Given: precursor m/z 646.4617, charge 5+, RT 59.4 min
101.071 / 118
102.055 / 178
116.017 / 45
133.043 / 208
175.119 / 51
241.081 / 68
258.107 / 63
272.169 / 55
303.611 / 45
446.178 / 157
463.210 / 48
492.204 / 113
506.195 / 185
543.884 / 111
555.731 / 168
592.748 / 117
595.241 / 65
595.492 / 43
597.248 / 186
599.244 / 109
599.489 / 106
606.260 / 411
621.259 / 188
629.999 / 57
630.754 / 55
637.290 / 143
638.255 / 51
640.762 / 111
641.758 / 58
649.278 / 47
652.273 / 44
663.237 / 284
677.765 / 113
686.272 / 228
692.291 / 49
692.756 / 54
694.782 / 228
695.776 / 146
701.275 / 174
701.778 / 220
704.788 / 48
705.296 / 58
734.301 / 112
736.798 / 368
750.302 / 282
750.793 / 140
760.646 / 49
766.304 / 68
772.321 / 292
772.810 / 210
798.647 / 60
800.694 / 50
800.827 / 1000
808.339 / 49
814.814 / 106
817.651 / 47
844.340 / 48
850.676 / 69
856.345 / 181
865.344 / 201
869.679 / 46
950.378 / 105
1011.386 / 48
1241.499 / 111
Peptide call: RC[+57.0215]EC[+57.0215]GPGGHVTC[+57.0215]QEGAAC[+57.0215]GPHEEC[+57.0215]RLED (prob. 99%)
Formula: C124H194N44O48S5
Share of listed intensity explained: 68%
Bond coverage: 16 of 27
Measured neutral mass: 3227.272 Da
Peaks accounted for:
immonium Q 101.071
immonium E 102.055
immonium C(cam) 133.043
QE internal 258.107
b4^2 303.611
b3 446.178
b9^2 506.195
b10^2 555.731
y9^2 592.748
b11-18^2 597.248
b11^2 606.260
y10^2 621.259
b5 663.237
b12-17^2 677.765
b12^2 686.272
y5 692.291
y11-17^2 692.756
y11^2 701.275
y11^2 isotope 701.778
y12^2 736.798
b13^2 750.302
y13^2 772.321
y14^2 800.827
b14^2 814.814
y15-18^2 856.345
y15^2 865.344
y7 950.378
b9 1011.386
y10 1241.499

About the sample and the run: The origin of the sample is Homo sapiens. Sample conditions: material: colorectal tissue, microdissected cells (FFPE); clinical group: adenoma. Fragmentation method: HCD.